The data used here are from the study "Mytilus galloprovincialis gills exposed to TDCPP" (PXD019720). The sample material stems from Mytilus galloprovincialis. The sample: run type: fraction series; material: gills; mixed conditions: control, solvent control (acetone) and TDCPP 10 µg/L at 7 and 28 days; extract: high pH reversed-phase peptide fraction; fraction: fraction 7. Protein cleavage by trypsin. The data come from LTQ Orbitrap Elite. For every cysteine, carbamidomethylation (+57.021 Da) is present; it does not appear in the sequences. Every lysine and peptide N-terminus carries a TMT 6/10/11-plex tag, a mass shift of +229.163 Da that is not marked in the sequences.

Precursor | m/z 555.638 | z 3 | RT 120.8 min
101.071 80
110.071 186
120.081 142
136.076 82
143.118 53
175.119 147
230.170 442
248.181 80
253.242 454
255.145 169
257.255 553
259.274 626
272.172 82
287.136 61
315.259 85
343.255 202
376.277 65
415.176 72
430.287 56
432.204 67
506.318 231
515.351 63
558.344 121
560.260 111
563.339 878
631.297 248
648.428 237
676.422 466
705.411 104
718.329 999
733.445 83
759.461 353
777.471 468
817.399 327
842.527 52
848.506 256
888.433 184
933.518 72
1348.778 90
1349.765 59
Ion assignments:
m/z 175.119: y1
m/z 272.172: y2
m/z 432.204: y3
m/z 560.260: y4
m/z 631.297: y5
m/z 718.329: y6
m/z 817.399: y7
m/z 888.433: y8
m/z 343.255: b1
m/z 506.318: b2
m/z 563.339: b3
m/z 676.422: b4
m/z 777.471: b5
m/z 848.506: b6
m/z 255.145: y2-NH3
m/z 415.176: y3-NH3
m/z 759.461: b5-H2O
m/z 315.259: a1
m/z 648.428: a4
m/z 287.136: internal-SAQ
m/z 101.071: Q immonium
m/z 136.076: Y immonium
m/z 230.170: cleaved tag
Proposed peptide: LYGITAVSAQCPR
Assignment confidence: 0.99
Other contenders: -
Mods: only the fixed ones; Elemental formula: C70[13C]4H122N19[15N]O21S; Intensity explained: 69%; From protein: Nidogen (Entactin) (MGAL_10B075923, A0A8B6DPC7); Position in protein: 609-621; Organism: Mytilus galloprovincialis; Precursor neutral mass: 1663.892 Da; Stretches of unproven order: none